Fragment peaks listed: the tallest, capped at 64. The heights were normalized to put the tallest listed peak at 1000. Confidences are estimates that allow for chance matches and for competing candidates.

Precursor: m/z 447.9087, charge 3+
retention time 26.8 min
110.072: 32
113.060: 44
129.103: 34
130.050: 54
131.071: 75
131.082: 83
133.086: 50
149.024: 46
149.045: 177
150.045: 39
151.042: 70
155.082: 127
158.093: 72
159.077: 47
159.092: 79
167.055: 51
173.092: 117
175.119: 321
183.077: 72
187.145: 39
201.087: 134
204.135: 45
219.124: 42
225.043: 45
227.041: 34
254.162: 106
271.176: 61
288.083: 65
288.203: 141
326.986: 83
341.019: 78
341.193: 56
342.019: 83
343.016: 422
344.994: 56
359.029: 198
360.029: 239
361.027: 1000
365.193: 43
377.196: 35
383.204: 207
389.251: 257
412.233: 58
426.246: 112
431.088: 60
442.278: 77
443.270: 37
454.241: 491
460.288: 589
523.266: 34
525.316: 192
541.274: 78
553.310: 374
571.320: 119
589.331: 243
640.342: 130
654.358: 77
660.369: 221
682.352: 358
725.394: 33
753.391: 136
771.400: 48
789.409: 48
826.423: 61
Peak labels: 175.119: y1+; 288.203: y2+; 389.251: y3+; 460.288: y4+; 589.331: y5+; 660.369: y6+; 789.409: y7+; 254.162: b2+; 383.204: b3+; 454.241: b4+; 553.310: b5+; 682.352: b6+; 753.391: b7+; 377.196: b7++; 158.093: y1-NH3+; 271.176: y2-NH3+; 442.278: y4-H2O+; 571.320: y5-H2O+; 771.400: y7-H2O+; 365.193: b3-H2O+; 426.246: a4+; 525.316: a5+; 654.358: a6+; 725.394: a7+; 155.082: int AT-H2O; 173.092: int AT; 183.077: int EA-H2O; 201.087: int EA
First choice: RPEAVEAEATLR
Confidence: almost certain
Elemental formula: C56H96N18O20
Mass error: -0.4 ppm
Matched intensity: 56%
Bonds covered: 10 of 11
Protein match: Dihydropyrimidinase (DPYS, Q14117)
Precursor neutral mass: 1340.704 Da
Stretches of unproven order: R1-P2

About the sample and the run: The biological material was derived from Homo sapiens. These are HCD spectra.